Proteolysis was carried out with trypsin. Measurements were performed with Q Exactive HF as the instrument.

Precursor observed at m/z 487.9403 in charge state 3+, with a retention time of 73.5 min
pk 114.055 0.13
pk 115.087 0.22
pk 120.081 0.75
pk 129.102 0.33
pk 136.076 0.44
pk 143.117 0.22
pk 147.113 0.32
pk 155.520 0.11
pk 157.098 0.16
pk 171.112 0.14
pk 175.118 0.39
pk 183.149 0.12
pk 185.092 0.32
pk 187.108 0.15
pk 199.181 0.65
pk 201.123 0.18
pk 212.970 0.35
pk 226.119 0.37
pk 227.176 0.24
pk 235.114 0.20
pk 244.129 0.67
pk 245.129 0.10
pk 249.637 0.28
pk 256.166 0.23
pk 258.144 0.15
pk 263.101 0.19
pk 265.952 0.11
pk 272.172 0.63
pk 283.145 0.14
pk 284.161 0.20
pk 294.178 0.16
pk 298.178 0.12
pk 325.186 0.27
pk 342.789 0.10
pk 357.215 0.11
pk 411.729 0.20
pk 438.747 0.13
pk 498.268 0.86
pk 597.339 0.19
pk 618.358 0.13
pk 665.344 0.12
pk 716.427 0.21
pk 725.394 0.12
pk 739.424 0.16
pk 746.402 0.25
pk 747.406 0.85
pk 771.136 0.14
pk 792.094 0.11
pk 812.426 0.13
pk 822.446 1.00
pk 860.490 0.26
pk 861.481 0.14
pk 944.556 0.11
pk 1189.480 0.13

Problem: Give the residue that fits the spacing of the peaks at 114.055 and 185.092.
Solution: A difference of 71.037 is observed; it matches alanine (A), residue mass 71.037.

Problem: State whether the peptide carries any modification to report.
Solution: Yes. The peptide carries the following: acetylation on the N-terminus.

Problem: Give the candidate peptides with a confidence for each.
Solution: [+42.0106]-AAVSGVLPQVPEPR 0.99

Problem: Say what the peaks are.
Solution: 114.055 is b1; 157.098 is a2; 175.118 is y1; 185.092 is b2; 226.119 is VSG-18 internal; 244.129 is VSG internal; 249.637 is y4(2+); 256.166 is a3; 258.144 is AVS internal; 272.172 is y2; 284.161 is b3; 325.186 is PQV internal; 357.215 is SGVL internal; 411.729 is y7(2+); 498.268 is y4; 597.339 is y5; 725.394 is y6; 822.446 is y7

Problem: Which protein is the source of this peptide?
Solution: ATP-dependent RNA helicase (DDX31, A0AAA9RRF7), residues 2 to 15.